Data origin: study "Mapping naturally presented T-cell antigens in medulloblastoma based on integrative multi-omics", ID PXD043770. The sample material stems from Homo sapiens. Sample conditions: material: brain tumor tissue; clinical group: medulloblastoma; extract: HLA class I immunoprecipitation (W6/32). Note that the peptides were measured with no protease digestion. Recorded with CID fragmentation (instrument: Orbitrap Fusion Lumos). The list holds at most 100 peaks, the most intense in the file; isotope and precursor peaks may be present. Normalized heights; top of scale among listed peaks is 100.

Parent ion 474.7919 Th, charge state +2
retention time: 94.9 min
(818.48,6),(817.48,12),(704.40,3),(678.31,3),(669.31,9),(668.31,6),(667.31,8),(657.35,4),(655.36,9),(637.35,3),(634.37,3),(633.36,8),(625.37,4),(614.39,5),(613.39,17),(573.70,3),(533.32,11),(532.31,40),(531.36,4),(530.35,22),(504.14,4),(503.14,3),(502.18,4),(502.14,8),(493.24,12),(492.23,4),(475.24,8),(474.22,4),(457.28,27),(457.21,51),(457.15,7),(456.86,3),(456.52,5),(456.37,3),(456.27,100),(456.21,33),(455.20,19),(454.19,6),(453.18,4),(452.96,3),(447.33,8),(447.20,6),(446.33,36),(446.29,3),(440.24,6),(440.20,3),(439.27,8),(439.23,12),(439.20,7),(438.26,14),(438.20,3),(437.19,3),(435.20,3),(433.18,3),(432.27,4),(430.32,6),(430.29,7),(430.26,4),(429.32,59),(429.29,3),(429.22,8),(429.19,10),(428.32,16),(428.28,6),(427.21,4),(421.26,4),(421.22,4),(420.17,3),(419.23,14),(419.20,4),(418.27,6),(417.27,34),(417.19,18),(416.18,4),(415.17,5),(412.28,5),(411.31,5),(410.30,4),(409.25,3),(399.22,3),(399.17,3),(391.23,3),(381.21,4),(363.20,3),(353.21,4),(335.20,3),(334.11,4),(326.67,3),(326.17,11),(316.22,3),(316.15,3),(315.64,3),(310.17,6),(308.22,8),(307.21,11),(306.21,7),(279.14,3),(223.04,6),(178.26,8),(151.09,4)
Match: LYAALTALL [0.65] / AYAIITALL [0.15] / something unlisted [0.20]
The evidence is split between these peptides.
Fragment matches (best match): b5+ = 532.31, y4+ = 417.27, y5+ = 530.35, b4+ = 419.23, b8+ = 817.48, b5+ 13C = 533.32, b6+ = 633.36, b8+ 13C = 818.48, y4+ 13C = 418.27, y5+ 13C = 531.36, y3+ = 316.22, a4+ = 391.23, b7+ = 704.40, b6+ 13C = 634.37